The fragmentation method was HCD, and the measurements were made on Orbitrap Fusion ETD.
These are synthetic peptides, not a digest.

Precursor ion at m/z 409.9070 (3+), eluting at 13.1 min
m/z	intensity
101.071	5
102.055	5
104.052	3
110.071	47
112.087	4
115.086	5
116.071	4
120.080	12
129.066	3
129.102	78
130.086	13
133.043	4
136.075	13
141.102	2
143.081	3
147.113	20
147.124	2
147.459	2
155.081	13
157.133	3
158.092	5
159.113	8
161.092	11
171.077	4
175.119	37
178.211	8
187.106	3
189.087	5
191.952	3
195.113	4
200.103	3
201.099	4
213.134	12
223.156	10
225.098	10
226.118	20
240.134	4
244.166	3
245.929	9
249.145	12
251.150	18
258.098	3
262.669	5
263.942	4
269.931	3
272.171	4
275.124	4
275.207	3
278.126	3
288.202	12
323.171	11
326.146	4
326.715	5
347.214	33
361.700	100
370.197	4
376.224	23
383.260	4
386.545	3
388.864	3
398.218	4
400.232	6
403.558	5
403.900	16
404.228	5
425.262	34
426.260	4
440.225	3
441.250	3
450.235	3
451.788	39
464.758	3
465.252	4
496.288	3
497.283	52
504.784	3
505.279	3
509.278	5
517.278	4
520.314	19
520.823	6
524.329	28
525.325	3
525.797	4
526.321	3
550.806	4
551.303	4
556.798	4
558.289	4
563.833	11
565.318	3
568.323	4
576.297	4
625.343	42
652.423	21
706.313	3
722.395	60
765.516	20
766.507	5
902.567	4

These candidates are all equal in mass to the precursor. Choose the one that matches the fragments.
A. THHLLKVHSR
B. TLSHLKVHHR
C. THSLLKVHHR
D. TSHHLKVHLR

TSHHLKVHLR, option D. The b and y ion matches total 3 for A, 2 for B, 5 for C and 16 for D.

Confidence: high, 99%
Fragment ions: y1 175.12, y2 288.20, y3 425.26, y3^2 213.13, y4 524.33, y4^2 262.67, y5 652.42, y5^2 326.72, y6 765.52, y6^2 383.26, y7 902.57, y7^2 451.79, y8^2 520.31, y8^3 347.21, y9^2 563.83, y9^3 376.22, b2 189.09, b3 326.15, y1-NH3 158.09, b2-H2O 171.08, a2 161.09, prec-H2O^3 403.90, prec-NH3^3 404.23, imm. H 110.07, imm. R-NH3 112.09, y3 13C 426.26, y8^2 13C 520.82, y4 13C 525.33, y6 13C 766.51